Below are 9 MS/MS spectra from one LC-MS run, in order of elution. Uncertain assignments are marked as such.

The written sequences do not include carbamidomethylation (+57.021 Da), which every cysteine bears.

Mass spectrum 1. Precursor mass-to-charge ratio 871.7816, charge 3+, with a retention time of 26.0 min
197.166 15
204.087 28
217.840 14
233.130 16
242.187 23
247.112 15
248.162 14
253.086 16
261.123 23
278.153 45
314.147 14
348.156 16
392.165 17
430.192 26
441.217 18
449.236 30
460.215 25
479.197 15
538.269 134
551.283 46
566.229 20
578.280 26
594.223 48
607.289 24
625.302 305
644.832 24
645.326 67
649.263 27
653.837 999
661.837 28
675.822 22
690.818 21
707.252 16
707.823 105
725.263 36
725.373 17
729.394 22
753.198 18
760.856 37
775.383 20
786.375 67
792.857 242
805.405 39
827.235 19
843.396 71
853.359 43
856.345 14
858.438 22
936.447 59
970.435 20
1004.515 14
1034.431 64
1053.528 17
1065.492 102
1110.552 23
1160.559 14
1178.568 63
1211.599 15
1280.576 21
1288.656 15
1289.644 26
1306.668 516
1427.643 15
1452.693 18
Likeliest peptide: TFNRNFLLQGSSTNRPTASTGDTK
Confidence in the match: 30%
Annotation: y2 at 248.162, b13-NH3^2 at 725.373

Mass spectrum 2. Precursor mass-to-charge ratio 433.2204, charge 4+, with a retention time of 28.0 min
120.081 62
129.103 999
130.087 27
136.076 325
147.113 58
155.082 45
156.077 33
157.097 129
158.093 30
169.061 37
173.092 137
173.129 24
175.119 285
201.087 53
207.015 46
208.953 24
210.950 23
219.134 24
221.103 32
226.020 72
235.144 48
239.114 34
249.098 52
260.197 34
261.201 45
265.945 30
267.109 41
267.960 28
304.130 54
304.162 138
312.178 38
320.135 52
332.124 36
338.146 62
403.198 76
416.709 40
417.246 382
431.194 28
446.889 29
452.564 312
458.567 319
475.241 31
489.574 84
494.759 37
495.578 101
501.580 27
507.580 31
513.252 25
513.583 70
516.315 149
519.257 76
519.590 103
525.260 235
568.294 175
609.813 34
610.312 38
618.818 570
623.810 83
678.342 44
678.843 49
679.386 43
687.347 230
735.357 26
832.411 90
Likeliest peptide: VQEHTFRPPYYHR
Confidence in the match: 99%
Annotation: y1 at 175.119, y2 at 312.178, y3 at 475.241, y5 at 735.357, y6 at 832.411, y6^2 at 416.709, y7^2 at 494.759, y8^2 at 568.294, y9^2 at 618.818, y10^2 at 687.347, y10^3 at 458.567, y11^3 at 501.580, b12^3 at 519.257, y1-NH3 at 158.093, y9-H2O^2 at 609.813, y10-H2O^2 at 678.342, imm F at 120.081, imm Y at 136.076, b12^3 isotope at 519.590, y9-H2O^2 isotope at 610.312, y10-H2O^2 isotope at 678.843

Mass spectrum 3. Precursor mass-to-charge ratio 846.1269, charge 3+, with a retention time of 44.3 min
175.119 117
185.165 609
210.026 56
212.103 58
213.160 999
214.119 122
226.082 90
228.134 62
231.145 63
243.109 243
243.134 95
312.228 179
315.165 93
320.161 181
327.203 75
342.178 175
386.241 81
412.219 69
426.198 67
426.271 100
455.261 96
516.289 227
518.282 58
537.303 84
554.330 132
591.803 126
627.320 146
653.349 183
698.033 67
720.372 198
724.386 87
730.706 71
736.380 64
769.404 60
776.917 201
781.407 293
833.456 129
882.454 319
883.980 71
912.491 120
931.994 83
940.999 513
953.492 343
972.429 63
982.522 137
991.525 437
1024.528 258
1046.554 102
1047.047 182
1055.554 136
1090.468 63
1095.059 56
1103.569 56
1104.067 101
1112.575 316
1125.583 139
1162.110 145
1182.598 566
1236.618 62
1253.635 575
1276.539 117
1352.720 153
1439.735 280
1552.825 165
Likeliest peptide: INIDEHLKLDFIREIGITHMK as its M+1 isotope
Confidence in the match: 25%
Next best: KGEVIEIGIPFIGVPM(ox)PSGHWKK as its M+1 isotope (10%)
Annotation for the first candidate: b2 at 228.134

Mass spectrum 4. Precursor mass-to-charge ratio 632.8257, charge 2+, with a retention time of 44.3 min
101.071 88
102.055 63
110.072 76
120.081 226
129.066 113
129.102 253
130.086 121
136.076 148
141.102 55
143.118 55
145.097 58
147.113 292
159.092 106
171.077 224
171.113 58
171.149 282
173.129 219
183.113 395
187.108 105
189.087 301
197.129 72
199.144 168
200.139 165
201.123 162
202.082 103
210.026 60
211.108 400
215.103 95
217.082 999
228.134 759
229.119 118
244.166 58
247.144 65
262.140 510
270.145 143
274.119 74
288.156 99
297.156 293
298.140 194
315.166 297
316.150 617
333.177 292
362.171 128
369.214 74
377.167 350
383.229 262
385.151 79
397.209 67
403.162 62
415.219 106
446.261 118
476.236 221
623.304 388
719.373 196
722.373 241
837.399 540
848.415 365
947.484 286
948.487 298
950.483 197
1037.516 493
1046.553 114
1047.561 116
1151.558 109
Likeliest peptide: TDVVESWIADK as its M+2 isotope
Confidence in the match: 90%
Annotation: y1 at 147.113, y2 at 262.140, y3 at 333.177, y4 at 446.261, y6 at 719.373, y7 at 848.415, y8 at 947.484, y9 at 1046.553, b2 at 217.082, b3 at 316.150, b4 at 415.219, y1-H2O at 129.102, y1-NH3 at 130.086, y3-H2O at 315.166, b3-H2O at 298.140, b4-H2O at 397.209, a2 at 189.087, a3 at 288.156, prec-NH3^2 at 623.304, int(ESW-H2O) at 385.151, int(ESW) at 403.162, imm E at 102.055, imm W at 159.092, y8 isotope at 948.487, y9 isotope at 1047.561

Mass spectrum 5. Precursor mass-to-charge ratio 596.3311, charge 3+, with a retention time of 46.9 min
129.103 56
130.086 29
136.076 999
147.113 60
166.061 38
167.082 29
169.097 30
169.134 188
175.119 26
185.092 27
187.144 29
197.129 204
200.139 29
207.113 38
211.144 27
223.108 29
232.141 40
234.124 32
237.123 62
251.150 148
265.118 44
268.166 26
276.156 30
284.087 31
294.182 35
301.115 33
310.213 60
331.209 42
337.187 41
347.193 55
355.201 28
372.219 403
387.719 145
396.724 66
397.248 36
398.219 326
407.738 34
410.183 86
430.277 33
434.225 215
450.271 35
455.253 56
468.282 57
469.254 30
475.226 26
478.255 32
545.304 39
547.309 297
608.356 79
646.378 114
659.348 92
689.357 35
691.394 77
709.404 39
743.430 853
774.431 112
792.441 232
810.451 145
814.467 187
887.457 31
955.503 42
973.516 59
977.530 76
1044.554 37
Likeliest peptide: IHFPLTTYAPVISAEK
Confidence in the match: 75%
Annotation: y1 at 147.113, y2 at 276.156, y3 at 347.193, y4 at 434.225, y5 at 547.309, y6 at 646.378, y7 at 743.430, y7^2 at 372.219, y8 at 814.467, y8^2 at 407.738, y9 at 977.530, b2 at 251.150, b3 at 398.219, b5 at 608.356, b6 at 709.404, b7 at 810.451, b8 at 973.516, b9 at 1044.554, y1-H2O at 129.103, y1-NH3 at 130.086, b6-H2O at 691.394, b7-H2O at 792.441, b7-H2O^2 at 396.724, b8-H2O at 955.503, b8-H2O^2 at 478.255, int(AP) at 169.097, int(PV-CO) at 169.134, int(PV) at 197.129, int(PL) at 211.144, int(TY-CO) at 237.123, int(TY) at 265.118, int(APV) at 268.166, int(PVI) at 310.213, int(PVIS) at 397.248, int(PVISA) at 468.282, imm Y at 136.076

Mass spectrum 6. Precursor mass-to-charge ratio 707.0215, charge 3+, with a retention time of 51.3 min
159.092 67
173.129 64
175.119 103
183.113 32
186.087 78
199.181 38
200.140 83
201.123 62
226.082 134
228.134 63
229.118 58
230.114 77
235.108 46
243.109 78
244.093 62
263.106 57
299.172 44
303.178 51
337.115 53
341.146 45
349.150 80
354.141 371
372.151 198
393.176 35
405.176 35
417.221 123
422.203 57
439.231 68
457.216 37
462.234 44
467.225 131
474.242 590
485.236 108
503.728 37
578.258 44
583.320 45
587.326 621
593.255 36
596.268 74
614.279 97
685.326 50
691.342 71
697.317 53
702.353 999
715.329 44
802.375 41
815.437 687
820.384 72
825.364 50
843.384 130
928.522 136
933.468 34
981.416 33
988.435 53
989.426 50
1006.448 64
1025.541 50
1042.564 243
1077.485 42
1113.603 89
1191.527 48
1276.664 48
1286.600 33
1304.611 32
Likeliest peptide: Q(deam)NQIETQYANLLDLGNQR
Confidence in the match: 75%
Next best: QN(deam)QIETQYANLLDLGNQR (15%); QNQ(deam)IETQYANLLDLGNQR (5%)
Annotation for the first candidate: y1 at 175.119, y2 at 303.178, y3 at 417.221, y4 at 474.242, y5 at 587.326, y6 at 702.353, y7 at 815.437, y8 at 928.522, y9 at 1042.564, y10 at 1113.603, y11 at 1276.664, b2 at 244.093, b3 at 372.151, b4 at 485.236, b5 at 614.279, b6 at 715.329, b7 at 843.384, b8 at 1006.448, b9 at 1077.485, b10 at 1191.527, b11 at 1304.611, y4-NH3 at 457.216, y6-NH3 at 685.326, y9-NH3 at 1025.541, b2-H2O at 226.082, b3-H2O at 354.141, b4-H2O at 467.225, b5-H2O at 596.268, b6-H2O at 697.317, b8-H2O at 988.435, b8-NH3 at 989.426, b11-H2O at 1286.600, int(AN) at 186.087, int(NL-CO) at 200.140, int(LD-CO) at 201.123, int(NL) at 228.134, int(LD) at 229.118, int(TQ) at 230.114, int(YA) at 235.108, int(NQ) at 243.109, int(ANL) at 299.172, int(YAN) at 349.150, int(TQY) at 393.176, int(YANL) at 462.234

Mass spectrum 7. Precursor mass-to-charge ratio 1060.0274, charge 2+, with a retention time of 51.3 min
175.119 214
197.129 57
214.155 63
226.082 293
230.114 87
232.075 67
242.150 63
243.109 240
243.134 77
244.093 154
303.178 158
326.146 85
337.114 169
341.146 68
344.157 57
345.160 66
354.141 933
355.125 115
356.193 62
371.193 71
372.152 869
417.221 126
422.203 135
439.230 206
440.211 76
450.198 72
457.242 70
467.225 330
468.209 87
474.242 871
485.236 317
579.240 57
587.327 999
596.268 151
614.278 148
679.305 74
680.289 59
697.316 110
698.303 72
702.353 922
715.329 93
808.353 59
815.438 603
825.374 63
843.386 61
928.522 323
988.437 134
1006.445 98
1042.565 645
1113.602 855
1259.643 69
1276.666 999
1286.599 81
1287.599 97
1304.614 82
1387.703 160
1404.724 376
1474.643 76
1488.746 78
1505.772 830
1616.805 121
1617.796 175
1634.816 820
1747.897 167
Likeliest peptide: QN(deam)QIETQYANLLDLGNQR
Confidence in the match: 45%
Next best: Q(deam)NQIETQYANLLDLGNQR (40%); QNQ(deam)IETQYANLLDLGNQR (10%)
Annotation for the first candidate: y1 at 175.119, y2 at 303.178, y3 at 417.221, y4 at 474.242, y5 at 587.327, y6 at 702.353, y7 at 815.438, y8 at 928.522, y9 at 1042.565, y10 at 1113.602, y11 at 1276.666, y12 at 1404.724, y13 at 1505.772, y14 at 1634.816, y15 at 1747.897, b2 at 244.093, b3 at 372.152, b4 at 485.236, b5 at 614.278, b6 at 715.329, b7 at 843.386, b8 at 1006.445, b11 at 1304.614, y11-NH3 at 1259.643, y12-NH3 at 1387.703, y13-NH3 at 1488.746, y14-H2O at 1616.805, y14-NH3 at 1617.796, b2-H2O at 226.082, b3-H2O at 354.141, b3-NH3 at 355.125, b4-H2O at 467.225, b4-NH3 at 468.209, b5-H2O at 596.268, b6-H2O at 697.316, b6-NH3 at 698.303, b7-H2O at 825.374, b8-H2O at 988.437, b11-H2O at 1286.599, a3 at 344.157, a4 at 457.242, int(QI-CO) at 214.155, int(TQ) at 230.114, int(QI) at 242.150, int(NQ) at 243.109, int(IE) at 243.134, int(QIE) at 371.193, b11-H2O isotope at 1287.599

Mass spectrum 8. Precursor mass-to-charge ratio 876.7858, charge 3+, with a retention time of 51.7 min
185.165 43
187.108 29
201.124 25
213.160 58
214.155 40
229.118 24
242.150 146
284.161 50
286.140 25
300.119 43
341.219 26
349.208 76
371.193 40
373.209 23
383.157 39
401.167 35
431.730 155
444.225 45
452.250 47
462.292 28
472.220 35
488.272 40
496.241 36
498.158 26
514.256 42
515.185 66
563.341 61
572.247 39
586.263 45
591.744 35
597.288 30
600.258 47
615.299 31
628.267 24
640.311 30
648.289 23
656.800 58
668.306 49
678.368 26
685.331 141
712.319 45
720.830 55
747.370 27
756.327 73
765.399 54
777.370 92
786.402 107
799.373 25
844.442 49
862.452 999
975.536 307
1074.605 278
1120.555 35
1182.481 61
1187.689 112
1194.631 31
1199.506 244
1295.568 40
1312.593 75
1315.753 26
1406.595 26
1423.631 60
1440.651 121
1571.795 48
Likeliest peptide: unidentified

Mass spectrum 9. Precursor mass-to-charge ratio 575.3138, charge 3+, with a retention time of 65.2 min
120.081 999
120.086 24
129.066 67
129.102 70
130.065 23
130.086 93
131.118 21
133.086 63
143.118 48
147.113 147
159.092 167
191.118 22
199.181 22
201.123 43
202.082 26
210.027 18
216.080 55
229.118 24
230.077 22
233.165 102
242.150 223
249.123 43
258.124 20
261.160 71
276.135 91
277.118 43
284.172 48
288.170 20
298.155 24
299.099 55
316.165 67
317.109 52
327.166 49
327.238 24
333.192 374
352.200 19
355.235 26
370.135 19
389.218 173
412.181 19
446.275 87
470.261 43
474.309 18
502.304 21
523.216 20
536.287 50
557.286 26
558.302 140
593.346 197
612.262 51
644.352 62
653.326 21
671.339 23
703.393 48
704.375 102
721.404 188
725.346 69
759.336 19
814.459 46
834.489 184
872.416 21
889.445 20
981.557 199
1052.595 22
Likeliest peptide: AGLIDNSAFLQFIWK as its M+1 isotope
Confidence in the match: 99%
Annotation: y1 at 147.113, y2 at 333.192, y3 at 446.275, y4 at 593.346, y5 at 721.404, y6 at 834.489, y7 at 981.557, y8 at 1052.595, b2 at 129.066, b3 at 242.150, b4 at 355.235, b5 at 470.261, b7 at 671.339, b9 at 889.445, y1-H2O at 129.102, y1-NH3 at 130.086, y2-NH3 at 316.165, y5-NH3 at 704.375, b7-H2O at 653.326, b8-NH3 at 725.346, b9-NH3 at 872.416, a4 at 327.238, int(ID-CO) at 201.123, int(NS) at 202.082, int(ID) at 229.118, int(DN) at 230.077, int(FL-CO) at 233.165, int(FL) at 261.160, int(QF) at 276.135, int(DNS-H2O) at 299.099, int(DNS) at 317.109, int(FLQ) at 389.218, int(LQFI) at 502.304, int(FLQF) at 536.287, imm F at 120.081, imm W at 159.092

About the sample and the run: Sample details: organism: Panopea generosa; material: gonad. Digestion was done with trypsin. The instrument in this experiment was Q Exactive; ions were fragmented by HCD.